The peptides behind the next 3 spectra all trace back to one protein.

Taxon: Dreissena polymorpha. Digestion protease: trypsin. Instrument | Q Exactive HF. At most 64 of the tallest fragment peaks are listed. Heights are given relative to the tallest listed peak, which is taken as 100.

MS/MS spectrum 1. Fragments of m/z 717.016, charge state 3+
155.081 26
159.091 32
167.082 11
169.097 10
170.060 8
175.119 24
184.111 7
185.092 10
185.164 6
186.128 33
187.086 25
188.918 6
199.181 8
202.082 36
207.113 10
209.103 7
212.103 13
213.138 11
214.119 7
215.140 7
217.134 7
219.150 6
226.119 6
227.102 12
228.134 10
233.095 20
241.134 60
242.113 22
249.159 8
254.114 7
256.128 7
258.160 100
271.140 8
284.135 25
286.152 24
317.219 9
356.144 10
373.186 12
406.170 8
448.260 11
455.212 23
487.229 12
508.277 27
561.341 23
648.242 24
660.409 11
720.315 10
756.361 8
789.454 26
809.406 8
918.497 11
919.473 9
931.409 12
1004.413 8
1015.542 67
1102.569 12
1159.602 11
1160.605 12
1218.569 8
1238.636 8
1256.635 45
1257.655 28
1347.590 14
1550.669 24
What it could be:
- EMSFNGVQPGSPEEVLMGLK, near certain, 99%
Fragment ions: 233.095: a2; 242.113: PGS internal; 271.140: NGV internal; 317.219: y3; 356.144: PEE internal; 406.170: SFNG internal; 448.260: y4; 455.212: PEEV internal; 508.277: y9^2; 561.341: y5; 648.242: b6-H2O; 660.409: y6; 789.454: y7; 918.497: y8; 1015.542: y9; 1102.569: y10; 1159.602: y11; 1160.605: y11 13C; 1238.636: y12-H2O; 1256.635: y12

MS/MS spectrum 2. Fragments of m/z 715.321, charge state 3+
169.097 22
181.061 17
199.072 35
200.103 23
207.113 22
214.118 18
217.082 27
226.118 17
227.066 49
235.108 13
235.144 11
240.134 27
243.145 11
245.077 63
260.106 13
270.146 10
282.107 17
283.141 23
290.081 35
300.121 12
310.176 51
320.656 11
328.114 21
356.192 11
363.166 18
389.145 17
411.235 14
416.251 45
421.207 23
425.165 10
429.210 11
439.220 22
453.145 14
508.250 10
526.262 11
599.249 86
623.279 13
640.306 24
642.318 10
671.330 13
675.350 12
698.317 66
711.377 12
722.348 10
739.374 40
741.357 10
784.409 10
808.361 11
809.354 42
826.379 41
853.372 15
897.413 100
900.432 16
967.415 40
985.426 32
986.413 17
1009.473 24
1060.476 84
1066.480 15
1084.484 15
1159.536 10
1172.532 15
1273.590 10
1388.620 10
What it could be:
- EDTPANKDNVYAQVC(cam)EYK, very likely, 90%
Fragment ions: 169.097: PA internal; 200.103: AQ internal; 207.113: YA-CO internal; 214.118: NV internal; 217.082: a2; 227.066: b2-H2O; 235.108: YA internal; 243.145: NK internal; 245.077: b2; 260.106: VC(cam) internal; 270.146: TPA internal; 283.141: PAN internal; 290.081: C(cam)E internal; 310.176: y2; 328.114: b3-H2O; 363.166: YAQ internal; 389.145: VC(cam)E internal; 411.235: PANK internal; 421.207: y3-H2O; 425.165: b4-H2O; 429.210: ANKD internal; 439.220: y3; 453.145: C(cam)EY internal; 526.262: PANKD internal; 599.249: y4; 640.306: PANKDN internal; 698.317: y5; 808.361: y6-H2O; 809.354: y6-NH3; 826.379: y6; 853.372: b15^2; 897.413: y7; 967.415: b9-H2O; 985.426: b9; 1060.476: y8; 1066.480: b10-H2O; 1084.484: b10; 1159.536: y9; 1273.590: y10; 1388.620: y11

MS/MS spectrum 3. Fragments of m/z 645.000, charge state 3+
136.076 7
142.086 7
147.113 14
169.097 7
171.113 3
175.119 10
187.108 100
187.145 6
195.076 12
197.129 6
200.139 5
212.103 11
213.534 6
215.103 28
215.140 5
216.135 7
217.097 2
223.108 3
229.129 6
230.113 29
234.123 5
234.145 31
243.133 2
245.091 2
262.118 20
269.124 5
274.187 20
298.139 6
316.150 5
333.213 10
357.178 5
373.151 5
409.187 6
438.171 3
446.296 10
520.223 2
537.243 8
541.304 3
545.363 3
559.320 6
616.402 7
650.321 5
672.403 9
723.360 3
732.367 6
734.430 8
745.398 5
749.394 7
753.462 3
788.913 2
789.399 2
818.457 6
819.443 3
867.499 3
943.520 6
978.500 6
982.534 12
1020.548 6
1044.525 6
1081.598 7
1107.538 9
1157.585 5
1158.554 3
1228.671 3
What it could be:
- DVTQFNFVDNHAVLVSK, near certain, 99%
Fragment ions: 147.113: y1; 171.113: AV internal; 187.108: a2; 215.103: b2; 215.140: y4-NH3^2; 216.135: y2-H2O; 234.123: FN-CO internal; 234.145: y2; 262.118: FN internal; 298.139: b3-H2O; 316.150: b3; 333.213: y3; 409.187: FNF internal; 438.171: DNHA internal; 446.296: y4; 537.243: QFNF internal; 541.304: y10^2; 545.363: y5; 616.402: y6; 745.398: y13^2; 753.462: y7; 867.499: y8; 982.534: y9; 1081.598: y10; 1228.671: y11
Probable co-eluting peptide: AGTQIENIEEDFRNGLK [z=3] - 230.113: b3; 734.430: y6; 978.500: y8; 1107.538: y9

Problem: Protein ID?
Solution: Transglutaminase-like domain-containing protein (DPMN_165243, A0A9D4EVQ6).

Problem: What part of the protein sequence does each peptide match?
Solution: DVTQFNFVDNHAVLVSK (34-50), EMSFNGVQPGSPEEVLMGLK (696-715), EDTPANKDNVYAQVCEYK (930-947).

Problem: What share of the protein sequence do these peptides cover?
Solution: 55 of the 1299 residues, or 4%.